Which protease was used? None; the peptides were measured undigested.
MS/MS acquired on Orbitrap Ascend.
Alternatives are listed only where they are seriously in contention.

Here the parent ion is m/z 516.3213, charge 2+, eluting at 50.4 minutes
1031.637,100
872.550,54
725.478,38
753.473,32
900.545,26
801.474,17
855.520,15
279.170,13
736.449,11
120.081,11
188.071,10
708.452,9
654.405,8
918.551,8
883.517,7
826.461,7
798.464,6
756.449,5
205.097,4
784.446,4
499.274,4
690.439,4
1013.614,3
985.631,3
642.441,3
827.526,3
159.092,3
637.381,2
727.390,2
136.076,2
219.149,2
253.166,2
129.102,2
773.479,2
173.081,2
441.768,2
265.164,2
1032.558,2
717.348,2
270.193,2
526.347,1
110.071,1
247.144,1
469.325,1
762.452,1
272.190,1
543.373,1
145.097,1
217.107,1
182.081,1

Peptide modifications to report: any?
Modifications to report: none.

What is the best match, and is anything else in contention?
1. LRKAGQVFL | very strong, 99%

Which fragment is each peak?
120.081 = imm(F) | 253.166 = b(2)-NH3 | 270.193 = b(2) | 279.170 = y(2) | 441.768 = b(8)-H2O++ | 469.325 = b(4) | 526.347 = b(5) | 637.381 = b(6)-NH3 | 654.405 = b(6) | 725.478 = a(7) | 736.449 = b(7)-NH3 | 753.473 = b(7) | 762.452 = y(7) | 872.550 = a(8) | 883.517 = b(8)-NH3 | 900.545 = b(8) | 918.551 = y(8) | 1031.637 = parent

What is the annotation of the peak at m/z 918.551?
The m/z 918.551 peak is y(8), meaning the last 8 residues (RKAGQVFL), charge 1+.